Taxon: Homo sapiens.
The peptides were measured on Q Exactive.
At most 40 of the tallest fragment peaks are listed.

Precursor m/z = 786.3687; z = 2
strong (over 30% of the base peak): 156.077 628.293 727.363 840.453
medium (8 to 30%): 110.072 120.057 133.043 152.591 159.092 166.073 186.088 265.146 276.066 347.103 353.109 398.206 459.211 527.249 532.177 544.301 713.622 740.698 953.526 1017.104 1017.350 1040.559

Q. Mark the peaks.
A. 156.08 y1+, 398.21 y3+, 527.25 y4+, 628.29 y5+, 727.36 y6+, 840.45 y7+, 953.53 y8+, 1040.56 y9+, 186.09 b2+, 532.18 b5+, 276.07 internal C[+57.0215]D, 347.10 internal C[+57.0215]DA, 459.21 internal VTEE, 110.07 H immonium, 133.04 C(cam) immonium

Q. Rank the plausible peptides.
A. ANC[+57.0215]DASLIVTEELH
Reliability: 99%